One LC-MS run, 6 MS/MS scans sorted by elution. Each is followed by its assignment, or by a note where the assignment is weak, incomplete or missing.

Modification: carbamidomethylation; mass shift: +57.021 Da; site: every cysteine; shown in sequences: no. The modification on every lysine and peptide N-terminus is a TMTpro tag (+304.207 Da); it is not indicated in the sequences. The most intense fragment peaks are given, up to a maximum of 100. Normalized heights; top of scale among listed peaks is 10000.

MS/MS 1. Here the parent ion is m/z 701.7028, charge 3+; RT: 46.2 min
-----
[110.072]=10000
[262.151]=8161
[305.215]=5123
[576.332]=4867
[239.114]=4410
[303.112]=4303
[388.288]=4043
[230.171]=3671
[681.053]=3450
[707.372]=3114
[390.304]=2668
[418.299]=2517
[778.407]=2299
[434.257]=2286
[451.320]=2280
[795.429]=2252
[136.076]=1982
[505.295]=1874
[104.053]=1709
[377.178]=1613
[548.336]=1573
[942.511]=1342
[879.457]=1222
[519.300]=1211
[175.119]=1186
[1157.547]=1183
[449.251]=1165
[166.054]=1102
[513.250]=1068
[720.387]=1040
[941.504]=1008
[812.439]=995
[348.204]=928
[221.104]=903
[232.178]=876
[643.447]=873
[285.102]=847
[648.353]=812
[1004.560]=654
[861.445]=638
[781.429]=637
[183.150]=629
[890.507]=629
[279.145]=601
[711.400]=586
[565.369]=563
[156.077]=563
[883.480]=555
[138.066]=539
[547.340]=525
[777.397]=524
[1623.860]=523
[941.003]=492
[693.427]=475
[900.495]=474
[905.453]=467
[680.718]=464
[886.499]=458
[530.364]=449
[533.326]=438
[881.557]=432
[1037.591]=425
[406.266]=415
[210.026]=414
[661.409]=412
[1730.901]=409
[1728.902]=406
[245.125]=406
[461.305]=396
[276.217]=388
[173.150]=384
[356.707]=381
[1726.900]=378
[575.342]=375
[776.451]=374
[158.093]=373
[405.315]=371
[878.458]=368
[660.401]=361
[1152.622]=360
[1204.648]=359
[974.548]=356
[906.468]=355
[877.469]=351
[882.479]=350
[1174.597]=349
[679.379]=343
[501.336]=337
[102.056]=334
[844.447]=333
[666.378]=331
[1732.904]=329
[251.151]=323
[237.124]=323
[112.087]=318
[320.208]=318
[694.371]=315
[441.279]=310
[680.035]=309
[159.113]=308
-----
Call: EAAMATYDKPIHM[Oxidation] at M+1 (99%)
Interpreted peaks:
* 110.07 = imm. H
* 305.22 = cleaved tag
* 576.33 = b3+
* 239.11 = y2-CH4SO+
* 303.11 = y2+
* 707.37 = b4+
* 778.41 = b5+
* 434.26 = b1+
* 795.43 = b9++
* 136.08 = imm. Y
* 505.30 = b2+
* 104.05 = imm. M
* 548.34 = a3+
* 879.46 = b6+
* 1157.55 = b8+
* 449.25 = y4-CH4SO+
* 166.05 = y1+
* 513.25 = y4+
* 348.20 = internal PIH
* 643.45 = internal KPI
* 285.10 = y2-H2O+
* 861.45 = b6-H2O+
* 711.40 = internal YDK
* 900.50 = b11++
* 881.56 = y5-CH4SO+
* 406.27 = a1+
* 679.38 = a4+
* 102.06 = imm. E
* 680.04 = precursor-CH4SO+++

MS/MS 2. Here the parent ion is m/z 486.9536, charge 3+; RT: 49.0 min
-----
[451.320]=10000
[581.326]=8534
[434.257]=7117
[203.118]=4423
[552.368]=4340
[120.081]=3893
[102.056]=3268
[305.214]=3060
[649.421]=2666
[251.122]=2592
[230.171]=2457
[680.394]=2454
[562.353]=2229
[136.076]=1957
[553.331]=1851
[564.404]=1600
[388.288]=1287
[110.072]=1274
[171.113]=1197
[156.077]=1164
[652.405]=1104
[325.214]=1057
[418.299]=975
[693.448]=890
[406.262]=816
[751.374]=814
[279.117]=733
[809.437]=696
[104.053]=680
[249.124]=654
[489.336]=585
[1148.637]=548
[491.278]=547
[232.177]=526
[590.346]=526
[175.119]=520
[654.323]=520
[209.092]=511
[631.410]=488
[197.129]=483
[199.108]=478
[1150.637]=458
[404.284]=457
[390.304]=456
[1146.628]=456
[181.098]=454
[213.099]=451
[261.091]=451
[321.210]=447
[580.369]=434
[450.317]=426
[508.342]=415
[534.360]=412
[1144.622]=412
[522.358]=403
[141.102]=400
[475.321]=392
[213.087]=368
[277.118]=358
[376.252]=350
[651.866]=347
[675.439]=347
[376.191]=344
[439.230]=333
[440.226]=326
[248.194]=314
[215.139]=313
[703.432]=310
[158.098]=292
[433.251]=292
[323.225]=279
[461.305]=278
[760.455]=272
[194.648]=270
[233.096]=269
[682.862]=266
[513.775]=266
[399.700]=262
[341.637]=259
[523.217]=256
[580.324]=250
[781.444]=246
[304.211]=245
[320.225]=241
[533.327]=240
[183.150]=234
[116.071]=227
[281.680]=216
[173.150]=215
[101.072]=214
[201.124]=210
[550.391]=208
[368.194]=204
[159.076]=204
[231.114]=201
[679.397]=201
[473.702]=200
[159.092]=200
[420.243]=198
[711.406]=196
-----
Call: EFVEPTK at M+1 (99%)
Interpreted peaks:
* 451.32 = y1+
* 581.33 = b2+
* 434.26 = b1+
* 552.37 = y2+
* 120.08 = imm. F
* 102.06 = imm. E
* 305.21 = cleaved tag
* 649.42 = y3+
* 680.39 = b3+
* 553.33 = a2+
* 171.11 = internal PT-CO
* 652.41 = a3+
* 325.21 = y3++
* 406.26 = a1+
* 809.44 = b4+
* 631.41 = y3-H2O+
* 199.11 = internal PT
* 181.10 = internal PT-H2O
* 534.36 = y2-H2O+
* 760.46 = y4-H2O+
* 781.44 = a4+

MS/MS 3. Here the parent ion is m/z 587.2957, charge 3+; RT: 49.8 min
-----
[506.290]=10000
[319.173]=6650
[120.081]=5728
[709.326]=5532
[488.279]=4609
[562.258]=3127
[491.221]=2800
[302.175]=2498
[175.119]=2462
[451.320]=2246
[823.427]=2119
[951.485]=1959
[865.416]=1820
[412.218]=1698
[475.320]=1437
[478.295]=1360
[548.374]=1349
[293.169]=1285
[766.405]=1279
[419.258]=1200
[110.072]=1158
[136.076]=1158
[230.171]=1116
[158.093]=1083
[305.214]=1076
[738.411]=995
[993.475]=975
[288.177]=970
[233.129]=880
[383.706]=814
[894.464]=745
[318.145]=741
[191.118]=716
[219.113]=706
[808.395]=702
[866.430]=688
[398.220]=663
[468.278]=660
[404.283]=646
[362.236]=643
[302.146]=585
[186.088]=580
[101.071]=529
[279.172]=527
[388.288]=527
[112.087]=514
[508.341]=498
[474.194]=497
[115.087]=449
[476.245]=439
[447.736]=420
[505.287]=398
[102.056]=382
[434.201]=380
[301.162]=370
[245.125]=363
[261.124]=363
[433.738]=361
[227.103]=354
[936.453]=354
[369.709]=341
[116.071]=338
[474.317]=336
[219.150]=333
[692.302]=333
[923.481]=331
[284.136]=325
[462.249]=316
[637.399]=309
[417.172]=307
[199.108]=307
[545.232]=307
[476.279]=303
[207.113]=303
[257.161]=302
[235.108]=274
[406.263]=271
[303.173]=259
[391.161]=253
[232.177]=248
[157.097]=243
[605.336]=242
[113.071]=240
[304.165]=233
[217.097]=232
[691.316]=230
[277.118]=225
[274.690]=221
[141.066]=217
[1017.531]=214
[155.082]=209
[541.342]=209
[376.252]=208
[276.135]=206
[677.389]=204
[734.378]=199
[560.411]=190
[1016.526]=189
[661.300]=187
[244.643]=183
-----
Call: GGSPYGAGVFAGDGSR at M+1 (99%)
Interpreted peaks:
* 506.29 = b3+
* 319.17 = y3+
* 120.08 = imm. F
* 709.33 = y7+
* 488.28 = b3-H2O+
* 562.26 = y6+
* 491.22 = y5+
* 175.12 = y1+
* 823.43 = b6+
* 951.49 = b8+
* 865.42 = y9+
* 478.30 = a3+
* 766.41 = b5+
* 419.26 = b2+
* 136.08 = imm. Y
* 158.09 = y1-NH3+
* 305.21 = cleaved tag
* 738.41 = a5+
* 993.48 = y11+
* 233.13 = internal PY-CO
* 894.46 = b7+
* 318.15 = internal PYG
* 191.12 = internal FA-CO
* 219.11 = internal FA
* 808.40 = y8+
* 362.24 = b1+
* 302.15 = y3-NH3+
* 186.09 = internal GAG
* 112.09 = imm. R-NH3
* 474.19 = y5-NH3+
* 434.20 = y4+
* 301.16 = y3-H2O+
* 245.13 = y2-NH3+
* 261.12 = internal PY
* 936.45 = y10+
* 692.30 = y7-NH3+
* 417.17 = y4-NH3+
* 545.23 = y6-NH3+
* 391.16 = internal FAGD
* 157.10 = internal GV
* 304.17 = internal GVF
* 691.32 = y7-H2O+
* 276.14 = internal FAG

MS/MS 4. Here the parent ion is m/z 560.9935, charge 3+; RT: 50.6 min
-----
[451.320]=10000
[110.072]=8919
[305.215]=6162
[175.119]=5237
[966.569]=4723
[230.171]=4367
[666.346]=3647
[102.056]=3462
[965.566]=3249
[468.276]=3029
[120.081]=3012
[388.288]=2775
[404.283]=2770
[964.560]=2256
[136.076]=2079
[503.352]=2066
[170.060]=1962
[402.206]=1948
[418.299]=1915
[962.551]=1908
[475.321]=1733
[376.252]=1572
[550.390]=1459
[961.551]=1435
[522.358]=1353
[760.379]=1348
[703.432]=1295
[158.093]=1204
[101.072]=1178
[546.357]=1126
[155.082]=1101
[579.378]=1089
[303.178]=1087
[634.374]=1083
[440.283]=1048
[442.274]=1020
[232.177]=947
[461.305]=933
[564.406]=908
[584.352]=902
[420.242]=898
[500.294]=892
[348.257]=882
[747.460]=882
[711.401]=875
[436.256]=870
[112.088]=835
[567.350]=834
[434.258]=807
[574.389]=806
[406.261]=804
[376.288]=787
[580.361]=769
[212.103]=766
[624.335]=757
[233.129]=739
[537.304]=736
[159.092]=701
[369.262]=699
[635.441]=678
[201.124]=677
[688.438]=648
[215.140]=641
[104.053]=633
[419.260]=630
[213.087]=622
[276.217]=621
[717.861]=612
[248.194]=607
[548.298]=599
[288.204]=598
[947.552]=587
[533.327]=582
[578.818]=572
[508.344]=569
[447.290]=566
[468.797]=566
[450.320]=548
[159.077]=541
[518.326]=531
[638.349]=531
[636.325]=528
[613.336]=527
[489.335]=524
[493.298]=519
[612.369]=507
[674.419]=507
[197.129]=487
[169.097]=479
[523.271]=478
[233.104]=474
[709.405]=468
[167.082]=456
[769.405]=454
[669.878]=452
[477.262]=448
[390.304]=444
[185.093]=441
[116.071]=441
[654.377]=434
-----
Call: MTEHLEAIK at M+1 (99%)
Interpreted peaks:
* 451.32 = y1+
* 110.07 = imm. H
* 305.22 = cleaved tag
* 666.35 = b3+
* 102.06 = imm. E
* 402.21 = b4++
* 564.41 = y2+
* 747.46 = y4-NH3+
* 436.26 = b1+
* 537.30 = b2+
* 635.44 = y3+
* 104.05 = imm. M
* 638.35 = a3+
* 523.27 = b6++

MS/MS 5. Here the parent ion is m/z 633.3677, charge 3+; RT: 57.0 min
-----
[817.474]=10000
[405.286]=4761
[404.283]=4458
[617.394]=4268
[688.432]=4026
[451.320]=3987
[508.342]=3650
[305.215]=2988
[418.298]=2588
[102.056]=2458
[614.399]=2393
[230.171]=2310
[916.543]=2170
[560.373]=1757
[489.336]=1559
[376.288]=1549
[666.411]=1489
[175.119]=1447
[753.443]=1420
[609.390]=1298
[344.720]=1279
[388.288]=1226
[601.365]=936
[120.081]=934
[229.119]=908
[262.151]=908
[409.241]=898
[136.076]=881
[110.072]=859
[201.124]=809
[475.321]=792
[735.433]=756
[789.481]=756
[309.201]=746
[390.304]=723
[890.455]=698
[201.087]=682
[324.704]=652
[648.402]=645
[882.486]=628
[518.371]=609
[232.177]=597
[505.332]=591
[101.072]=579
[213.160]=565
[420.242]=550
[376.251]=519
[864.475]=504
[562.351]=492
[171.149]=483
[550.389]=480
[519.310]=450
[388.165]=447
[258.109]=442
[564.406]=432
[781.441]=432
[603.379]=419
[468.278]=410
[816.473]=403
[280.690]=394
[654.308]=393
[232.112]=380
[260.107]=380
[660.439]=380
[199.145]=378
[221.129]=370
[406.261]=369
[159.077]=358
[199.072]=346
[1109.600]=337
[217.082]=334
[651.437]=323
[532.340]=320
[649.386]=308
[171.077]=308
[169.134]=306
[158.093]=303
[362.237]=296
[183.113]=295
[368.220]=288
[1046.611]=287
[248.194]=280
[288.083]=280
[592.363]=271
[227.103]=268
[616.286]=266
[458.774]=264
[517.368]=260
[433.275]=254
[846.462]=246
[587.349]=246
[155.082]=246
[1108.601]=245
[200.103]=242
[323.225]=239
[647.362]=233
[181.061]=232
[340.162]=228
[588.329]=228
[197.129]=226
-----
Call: IAAGAEVVESGTGK at M+1 (99%)
Interpreted peaks:
* 817.47 = b6+
* 617.39 = b4+
* 688.43 = b5+
* 451.32 = y1+
* 508.34 = y2+
* 305.22 = cleaved tag
* 418.30 = b1+
* 102.06 = imm. E
* 916.54 = b7+
* 560.37 = b3+
* 489.34 = b2+
* 666.41 = y4+
* 753.44 = y5+
* 609.39 = y3+
* 229.12 = internal EV
* 201.12 = internal EV-CO
* 735.43 = y5-H2O+
* 789.48 = a6+
* 390.30 = a1+
* 201.09 = internal AE
* 324.70 = y4-H2O++
* 648.40 = y4-H2O+
* 882.49 = y6+
* 864.48 = y6-H2O+
* 171.15 = internal VV-CO
* 258.11 = internal GAE
* 660.44 = a5+
* 199.15 = internal VV
* 159.08 = internal GT
* 199.07 = internal ES-H2O
* 217.08 = internal ES
* 649.39 = y4-NH3+
* 368.22 = y5-H2O++
* 592.36 = y3-NH3+
* 200.10 = internal AAG

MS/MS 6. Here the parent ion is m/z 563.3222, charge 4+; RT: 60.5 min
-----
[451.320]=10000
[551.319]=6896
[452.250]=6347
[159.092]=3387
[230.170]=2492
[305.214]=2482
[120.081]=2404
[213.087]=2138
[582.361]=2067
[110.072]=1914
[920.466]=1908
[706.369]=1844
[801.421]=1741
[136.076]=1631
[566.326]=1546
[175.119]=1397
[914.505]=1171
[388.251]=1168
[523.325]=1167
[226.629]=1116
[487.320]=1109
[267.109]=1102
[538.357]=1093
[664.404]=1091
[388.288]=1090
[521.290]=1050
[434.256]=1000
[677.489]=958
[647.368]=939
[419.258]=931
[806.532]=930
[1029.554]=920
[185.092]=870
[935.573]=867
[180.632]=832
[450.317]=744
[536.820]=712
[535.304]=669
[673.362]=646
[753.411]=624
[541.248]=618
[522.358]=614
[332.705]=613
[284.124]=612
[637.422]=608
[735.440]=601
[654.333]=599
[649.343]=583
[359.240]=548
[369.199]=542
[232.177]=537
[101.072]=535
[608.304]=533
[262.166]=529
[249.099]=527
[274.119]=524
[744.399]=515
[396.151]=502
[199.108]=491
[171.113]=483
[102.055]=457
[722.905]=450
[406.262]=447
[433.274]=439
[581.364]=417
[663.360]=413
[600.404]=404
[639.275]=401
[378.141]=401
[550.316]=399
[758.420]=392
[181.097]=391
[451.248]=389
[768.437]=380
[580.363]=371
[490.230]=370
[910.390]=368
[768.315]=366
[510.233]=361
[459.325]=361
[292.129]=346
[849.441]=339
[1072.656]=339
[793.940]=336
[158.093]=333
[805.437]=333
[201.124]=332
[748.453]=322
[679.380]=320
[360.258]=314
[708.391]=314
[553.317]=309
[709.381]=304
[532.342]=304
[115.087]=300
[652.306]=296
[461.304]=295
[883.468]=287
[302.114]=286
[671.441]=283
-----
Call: M[Oxidation]VLAASGIDHEELLK (80%); else M[Oxidation]VLAASGVEHEELLK (10%)
Interpreted peaks for the leading candidate:
* 451.32 = y1+
* 551.32 = b2+
* 452.25 = b1+
* 305.21 = cleaved tag
* 110.07 = imm. H
* 523.33 = a2+
* 487.32 = b2-CH4SO+
* 664.40 = b3+
* 434.26 = y8+++
* 677.49 = y3+
* 806.53 = y4+
* 935.57 = y5+
* 536.82 = y6++
* 735.44 = b4+
* 649.34 = b10-H2O++
* 396.15 = internal HEE
* 102.06 = imm. E
* 722.91 = y10++
* 600.40 = b3-CH4SO+
* 378.14 = internal HEE-H2O
* 758.42 = y11++
* 793.94 = y12++
* 679.38 = y9++
* 671.44 = b4-CH4SO+

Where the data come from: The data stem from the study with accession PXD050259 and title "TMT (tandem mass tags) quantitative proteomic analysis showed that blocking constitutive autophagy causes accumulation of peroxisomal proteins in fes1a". This one is from Arabidopsis thaliana. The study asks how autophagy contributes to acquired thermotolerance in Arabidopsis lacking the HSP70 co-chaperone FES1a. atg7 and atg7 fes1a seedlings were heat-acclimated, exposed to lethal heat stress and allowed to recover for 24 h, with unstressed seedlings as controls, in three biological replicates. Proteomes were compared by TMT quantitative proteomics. Protease for the digest: trypsin. For these measurements the instrument was Q Exactive HF and fragmentation was done by HCD.